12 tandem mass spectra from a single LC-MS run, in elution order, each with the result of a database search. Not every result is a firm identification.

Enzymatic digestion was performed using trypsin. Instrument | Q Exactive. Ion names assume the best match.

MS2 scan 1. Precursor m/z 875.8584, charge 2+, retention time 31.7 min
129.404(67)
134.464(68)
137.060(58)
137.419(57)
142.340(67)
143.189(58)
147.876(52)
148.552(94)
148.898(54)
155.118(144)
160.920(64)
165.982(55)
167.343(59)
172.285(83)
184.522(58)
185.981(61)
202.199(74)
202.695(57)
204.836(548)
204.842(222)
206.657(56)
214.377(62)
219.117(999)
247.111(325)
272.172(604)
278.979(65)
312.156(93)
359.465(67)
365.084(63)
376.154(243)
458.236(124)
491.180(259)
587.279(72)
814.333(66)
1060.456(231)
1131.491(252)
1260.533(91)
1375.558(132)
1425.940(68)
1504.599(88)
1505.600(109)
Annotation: y2 +PR 272.17, y4 +GE 458.24, y5 +E 587.28, y9 1060.46, y10 +A 1131.49, y11 +E 1260.53, y12 +D 1375.56, y13 +E 1504.60, b2 +M[Oxidation]V 247.11, b3 +E 376.15, b4 +D 491.18, b3-CH4SO 312.16, a2 219.12, y13 iso1 1505.60
ID: M[Oxidation]VEDEANTEEEGEPR, more likely than not, 75% / another sequence or form, less likely, 25%
Precursor neutral mass: 1749.702 Da

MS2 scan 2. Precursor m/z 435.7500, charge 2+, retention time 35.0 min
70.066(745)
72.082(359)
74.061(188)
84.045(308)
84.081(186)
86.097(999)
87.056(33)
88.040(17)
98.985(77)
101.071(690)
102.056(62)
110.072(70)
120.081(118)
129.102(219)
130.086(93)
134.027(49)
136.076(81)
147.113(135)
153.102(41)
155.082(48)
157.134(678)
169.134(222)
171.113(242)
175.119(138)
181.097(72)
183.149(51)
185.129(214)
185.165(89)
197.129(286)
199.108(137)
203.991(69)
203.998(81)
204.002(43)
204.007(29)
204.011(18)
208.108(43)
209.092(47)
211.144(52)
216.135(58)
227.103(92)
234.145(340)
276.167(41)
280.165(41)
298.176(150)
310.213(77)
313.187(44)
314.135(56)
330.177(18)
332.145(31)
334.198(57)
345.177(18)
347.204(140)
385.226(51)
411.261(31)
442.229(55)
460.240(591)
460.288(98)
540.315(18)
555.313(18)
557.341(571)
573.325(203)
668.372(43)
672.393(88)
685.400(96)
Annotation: y1 +K 147.11, y2 +S 234.15, y4 +PE 460.24, y5 +I 573.33, y6 +V 672.39, y7²⁺ +P 385.23, b2 +TP 199.11, b3 +V 298.18, b4 +I 411.26, y1-H2O 129.10, y1-NH3 130.09, y2-H2O 216.14, y3-H2O 345.18, y4-H2O 442.23, y5-H2O 555.31, b2-H2O 181.10, b3-H2O 280.17, a1 74.06, a2 171.11, PV-CO internal 169.13, IP-CO internal 183.15, PV internal 197.13, PE-H2O internal 209.09, IP internal 211.14, PE internal 227.10, PVI internal 310.21, PES internal 314.14, immonium P 70.07, immonium V 72.08, immonium E-H2O 84.05, immonium K-NH3 84.08, immonium L/I 86.10, immonium E 102.06
ID: TPVIPESK, almost certain, 99%
Formula: C39H67N9O13
Precursor neutral mass: 869.485 Da

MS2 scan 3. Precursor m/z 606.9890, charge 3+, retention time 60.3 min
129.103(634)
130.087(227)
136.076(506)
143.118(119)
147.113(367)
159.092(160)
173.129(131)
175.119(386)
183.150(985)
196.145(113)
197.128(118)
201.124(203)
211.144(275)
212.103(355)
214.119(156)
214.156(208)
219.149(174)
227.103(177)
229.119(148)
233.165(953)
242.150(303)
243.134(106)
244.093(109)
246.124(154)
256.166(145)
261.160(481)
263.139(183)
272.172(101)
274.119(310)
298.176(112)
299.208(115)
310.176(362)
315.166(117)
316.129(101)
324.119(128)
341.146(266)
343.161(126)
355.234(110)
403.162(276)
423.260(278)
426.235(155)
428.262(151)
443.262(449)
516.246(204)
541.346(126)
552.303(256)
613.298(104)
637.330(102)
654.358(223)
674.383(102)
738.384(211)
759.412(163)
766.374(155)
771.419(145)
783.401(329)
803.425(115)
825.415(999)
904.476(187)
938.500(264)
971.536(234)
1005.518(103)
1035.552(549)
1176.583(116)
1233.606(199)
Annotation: y1 +K 147.11, y2 +Y 310.18, y3 +L 423.26, y4 +E 552.30, y5 +W 738.38, y6 +S 825.42, y7 +I 938.50, y8 +P 1035.55, b2²⁺ +KK 129.10, b4 +AD 443.26, b6 +PN 654.36, b7 +E 783.40, y1-NH3 130.09, b4-NH3 426.24, b6-NH3 637.33, b7-NH3 766.37, PIS internal 298.18, KAD internal 315.17, PNE internal 341.15, SWE internal 403.16, ISWE internal 516.25, PISWE internal 613.30, immonium Y 136.08, immonium W 159.09
ID: KKADPNEPISWELYK selected as M+1, almost certain, 99%
Formula: C84H128N20O25
Precursor neutral mass: 1817.945 Da (M+1 peak)

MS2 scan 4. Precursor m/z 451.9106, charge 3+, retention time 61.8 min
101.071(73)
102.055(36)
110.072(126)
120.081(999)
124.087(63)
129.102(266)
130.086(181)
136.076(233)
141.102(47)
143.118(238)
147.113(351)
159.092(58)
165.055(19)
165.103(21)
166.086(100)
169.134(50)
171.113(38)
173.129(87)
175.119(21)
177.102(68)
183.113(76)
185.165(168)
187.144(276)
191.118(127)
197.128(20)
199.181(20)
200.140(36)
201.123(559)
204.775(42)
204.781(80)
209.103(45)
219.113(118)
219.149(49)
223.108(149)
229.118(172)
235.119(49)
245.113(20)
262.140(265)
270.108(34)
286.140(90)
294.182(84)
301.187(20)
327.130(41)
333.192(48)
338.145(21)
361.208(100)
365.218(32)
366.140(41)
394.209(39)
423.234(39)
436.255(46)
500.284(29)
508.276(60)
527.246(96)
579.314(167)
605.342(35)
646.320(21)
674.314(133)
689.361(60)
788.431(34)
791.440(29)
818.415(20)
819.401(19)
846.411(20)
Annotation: y1 +K 147.11, y2 +F 294.18, y3 +A 365.22, y3²⁺ 183.11, y4 +A 436.26, b7 819.40, y1-H2O 129.10, y1-NH3 130.09, b2-H2O 197.13, a2 187.14, immonium E 102.06, immonium F 120.08
ID: TIDREGFVAAFK, more likely than not, 80% / another sequence or form, less likely, 20%
Precursor neutral mass: 1352.710 Da

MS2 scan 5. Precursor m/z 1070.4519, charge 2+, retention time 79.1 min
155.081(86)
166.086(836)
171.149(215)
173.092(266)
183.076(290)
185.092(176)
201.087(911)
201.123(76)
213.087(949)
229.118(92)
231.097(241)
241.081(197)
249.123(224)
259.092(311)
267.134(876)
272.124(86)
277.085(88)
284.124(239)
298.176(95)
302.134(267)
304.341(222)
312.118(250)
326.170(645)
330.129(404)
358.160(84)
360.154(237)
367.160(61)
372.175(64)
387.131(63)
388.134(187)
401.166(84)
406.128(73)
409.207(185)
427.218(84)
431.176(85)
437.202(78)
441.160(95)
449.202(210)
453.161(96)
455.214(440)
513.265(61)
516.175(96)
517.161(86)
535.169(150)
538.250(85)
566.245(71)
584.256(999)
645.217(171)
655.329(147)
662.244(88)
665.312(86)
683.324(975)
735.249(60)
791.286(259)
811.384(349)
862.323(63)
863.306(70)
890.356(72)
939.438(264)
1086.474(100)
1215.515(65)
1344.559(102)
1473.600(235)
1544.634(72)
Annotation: y1 +F 166.09, y2 +T 267.13, b2 +PD 213.09, b3 +I 326.17, b4 +E 455.21, b5 +E 584.26, b6 +V 683.32, b7 +Q 811.38, b8 +Q 939.44, b9 +M[Oxidation] 1086.47, b10 +E 1215.52, b11 +E 1344.56, b12 +E 1473.60, b13 +A 1544.63, y2-H2O 249.12, y4-H2O 449.20, b4-H2O 437.20, b5-H2O 566.25, b6-H2O 665.31, a2 185.09, a3 298.18, a4 427.22, a6 655.33, EA-CO internal 173.09, EA-H2O internal 183.08, EA internal 201.09, DI-CO internal 201.12, DI internal 229.12, ET internal 231.10, EE-H2O internal 241.08, EE internal 259.09, AEA internal 272.12, M[Oxidation]E internal 277.09, AET-H2O internal 284.12, AET internal 302.13, EEA-H2O internal 312.12, EEA internal 330.13, DIE internal 358.16, IEE internal 372.18, EEE internal 388.13, EAEA internal 401.17, M[Oxidation]EE internal 406.13, EAET internal 431.18, M[Oxidation]EEE internal 535.17
ID: PDIEEVQQM[Oxidation]EEEAEAETF, almost certain, 99%
Formula: C89H134N20O39S
Precursor neutral mass: 2138.889 Da

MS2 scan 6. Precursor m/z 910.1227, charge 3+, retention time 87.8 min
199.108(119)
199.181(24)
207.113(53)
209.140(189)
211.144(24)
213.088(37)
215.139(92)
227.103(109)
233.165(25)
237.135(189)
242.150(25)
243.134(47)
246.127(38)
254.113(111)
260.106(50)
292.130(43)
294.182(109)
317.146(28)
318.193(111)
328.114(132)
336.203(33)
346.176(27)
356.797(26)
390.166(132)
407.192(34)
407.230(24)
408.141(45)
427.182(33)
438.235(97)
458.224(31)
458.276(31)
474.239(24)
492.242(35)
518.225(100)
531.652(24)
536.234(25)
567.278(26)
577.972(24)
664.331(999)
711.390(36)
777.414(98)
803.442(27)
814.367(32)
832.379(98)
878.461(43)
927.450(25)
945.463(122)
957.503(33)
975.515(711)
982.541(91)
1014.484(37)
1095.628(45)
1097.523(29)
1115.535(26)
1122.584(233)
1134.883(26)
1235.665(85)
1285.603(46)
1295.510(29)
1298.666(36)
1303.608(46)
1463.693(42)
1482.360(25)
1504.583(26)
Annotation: y3 +YQK 438.24, y4 +E 567.28, y5 +P 664.33, y6 +I 777.41, y7 +T 878.46, y8 +P 975.52, y9 +F 1122.58, y10 +L 1235.67, b4 317.15, b10 832.38, b11 +I 945.46, y8-H2O 957.50, b10-H2O 814.37, b11-H2O 927.45, b12-H2O 1014.48, b13-H2O 1115.54, PT internal 199.11, IP internal 211.14, TI internal 215.14, PE internal 227.10, C[Carbamidomethyl]V internal 260.11, YQ internal 292.13, FPT internal 346.18, PEY internal 390.17, TC[Carbamidomethyl]VL internal 474.24, PEYQ internal 518.23
ID: SAGTTGSGNVISTTC[Carbamidomethyl]VLFPTIPEYQK, highly likely, 90%
Formula: C119H190N30O41S
Precursor neutral mass: 2727.346 Da

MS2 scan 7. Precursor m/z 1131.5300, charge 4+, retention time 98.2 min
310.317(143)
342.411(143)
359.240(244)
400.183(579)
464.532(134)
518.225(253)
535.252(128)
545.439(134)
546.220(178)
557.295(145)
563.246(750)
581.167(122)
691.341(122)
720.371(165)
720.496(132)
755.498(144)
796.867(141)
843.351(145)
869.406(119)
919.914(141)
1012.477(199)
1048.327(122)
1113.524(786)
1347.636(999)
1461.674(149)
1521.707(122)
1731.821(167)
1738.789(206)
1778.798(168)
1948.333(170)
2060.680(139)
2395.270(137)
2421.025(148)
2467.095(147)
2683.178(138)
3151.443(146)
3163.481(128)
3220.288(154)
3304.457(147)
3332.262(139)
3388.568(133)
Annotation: y3 +ALR 359.24, y6 +TME 720.37, y8 +EY 1012.48, y9 +T 1113.52, y11 +PH 1347.64, y12 +N 1461.67, y14²⁺ +FE 869.41, b4 400.18, b5 +Y 563.25, b6 +K 691.34, b15 1731.82, b5-NH3 546.22, b26-NH3²⁺ 1521.71, a5 535.25
ID: DVANYKPQMDELEVVHQDVQEAMIFENPHTEYTMEALR selected as M+3, highly likely, 90%
Formula: C196H299N51O66S3
Precursor neutral mass: 4522.091 Da (M+3 peak)

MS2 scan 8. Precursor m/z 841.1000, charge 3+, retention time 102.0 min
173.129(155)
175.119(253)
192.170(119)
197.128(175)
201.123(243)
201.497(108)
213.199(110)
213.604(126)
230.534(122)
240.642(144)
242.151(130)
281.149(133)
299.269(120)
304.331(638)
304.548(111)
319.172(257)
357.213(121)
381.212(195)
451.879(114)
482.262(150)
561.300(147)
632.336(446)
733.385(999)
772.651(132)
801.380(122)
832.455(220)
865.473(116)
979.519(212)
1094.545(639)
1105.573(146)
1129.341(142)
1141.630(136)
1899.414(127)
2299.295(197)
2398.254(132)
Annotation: y1 +R 175.12, y3 +SG 319.17, y5 +IE 561.30, y5²⁺ 281.15, y6 +A 632.34, y7 +T 733.39, y8 +V 832.46, y9 +F 979.52, y10 +D 1094.55, b2 +QL 242.15, b4-NH3 381.21, VT-CO internal 173.13, VT internal 201.12
ID: QLGVMVLDQSQNLDFVTAIESGR selected as M+1, highly likely, 90%
Formula: C108H178N30O37S
Precursor neutral mass: 2520.278 Da (M+1 peak)

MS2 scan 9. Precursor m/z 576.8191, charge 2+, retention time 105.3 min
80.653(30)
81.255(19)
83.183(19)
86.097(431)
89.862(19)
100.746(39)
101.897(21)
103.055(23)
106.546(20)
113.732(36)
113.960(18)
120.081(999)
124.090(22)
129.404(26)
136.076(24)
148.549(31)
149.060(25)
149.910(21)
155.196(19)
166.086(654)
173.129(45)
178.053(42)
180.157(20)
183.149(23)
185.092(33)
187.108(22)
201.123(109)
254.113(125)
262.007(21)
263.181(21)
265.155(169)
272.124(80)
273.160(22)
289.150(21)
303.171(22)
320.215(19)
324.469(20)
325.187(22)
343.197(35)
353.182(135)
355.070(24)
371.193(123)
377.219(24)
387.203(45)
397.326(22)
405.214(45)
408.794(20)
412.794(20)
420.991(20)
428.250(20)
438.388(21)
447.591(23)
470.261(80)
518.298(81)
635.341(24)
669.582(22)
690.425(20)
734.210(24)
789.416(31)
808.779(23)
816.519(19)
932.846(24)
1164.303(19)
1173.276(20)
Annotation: y1 +F 166.09, y2 +V 265.16, y6 635.34, b2 +LS 201.12, b5 +LGF 518.30, b8 +PSS 789.42, a2 173.13, PS internal 185.09, SV internal 187.11, PSS-H2O internal 254.11, PSS internal 272.12, PSSV internal 371.19, SLGF internal 405.21, PSSVV internal 470.26, immonium L/I 86.10, immonium F 120.08
ID: LSLGFPSSVVF, almost certain, 98%
Formula: C56H85N11O15
Precursor neutral mass: 1151.624 Da

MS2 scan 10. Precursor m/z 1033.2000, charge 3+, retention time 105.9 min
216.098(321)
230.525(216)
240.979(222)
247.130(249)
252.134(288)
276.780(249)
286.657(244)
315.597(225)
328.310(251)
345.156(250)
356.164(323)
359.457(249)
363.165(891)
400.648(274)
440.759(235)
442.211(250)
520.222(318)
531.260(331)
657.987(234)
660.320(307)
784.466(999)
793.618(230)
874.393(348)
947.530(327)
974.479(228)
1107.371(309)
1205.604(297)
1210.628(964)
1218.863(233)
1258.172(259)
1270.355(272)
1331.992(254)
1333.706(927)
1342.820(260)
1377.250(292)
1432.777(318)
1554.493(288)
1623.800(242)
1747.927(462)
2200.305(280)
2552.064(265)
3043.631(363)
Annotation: y8 784.47, y9 +Y 947.53, y11 +EE 1205.60, y12 +K 1333.71, y13 +V 1432.78, y16 +SDI 1747.93, b3 +FSQ 363.17, b3-H2O 345.16, b6-H2O 660.32
ID: FSQMLAPVFEQASDIVKEEYPSGVVLGR selected as M+1, highly likely, 85% / another sequence or form, less likely, 15%
Formula: C140H218N34O43S
Precursor neutral mass: 3096.578 Da (M+1 peak)

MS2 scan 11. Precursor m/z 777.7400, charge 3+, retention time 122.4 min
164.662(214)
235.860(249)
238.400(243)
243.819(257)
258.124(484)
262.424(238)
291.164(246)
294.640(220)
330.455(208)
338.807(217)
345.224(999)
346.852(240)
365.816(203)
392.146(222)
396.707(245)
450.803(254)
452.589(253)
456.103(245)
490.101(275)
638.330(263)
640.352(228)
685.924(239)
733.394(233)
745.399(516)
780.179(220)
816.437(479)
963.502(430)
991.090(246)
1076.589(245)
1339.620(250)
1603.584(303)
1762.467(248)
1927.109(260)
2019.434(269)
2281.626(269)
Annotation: y3 +GIR 345.22, y6 +WVD 745.40, y7 +A 816.44, y8 +F 963.50, y9 +L 1076.59, b2 +AW 258.12, b6-NH3 638.33
ID: AWIGLNDIANEGLFAWVDGIR selected as M+1, highly likely, 90%
Formula: C108H160N28O30
Precursor neutral mass: 2330.198 Da (M+1 peak)

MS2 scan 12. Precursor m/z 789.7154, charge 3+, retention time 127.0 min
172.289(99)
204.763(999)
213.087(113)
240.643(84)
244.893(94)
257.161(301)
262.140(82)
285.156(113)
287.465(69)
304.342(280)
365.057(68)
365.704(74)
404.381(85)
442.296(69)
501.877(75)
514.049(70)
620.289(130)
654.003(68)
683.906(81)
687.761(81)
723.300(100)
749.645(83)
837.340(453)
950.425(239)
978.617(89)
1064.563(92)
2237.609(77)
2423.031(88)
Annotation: y2 +DK 262.14, y6 620.29, y7 +C 723.30, y8 +N 837.34, y9 +L 950.43, b4 285.16, a4 257.16
ID: GGGIYWNNILETVLNCATDADK, highly likely, 90%
Formula: C103H159N27O35S
Precursor neutral mass: 2366.124 Da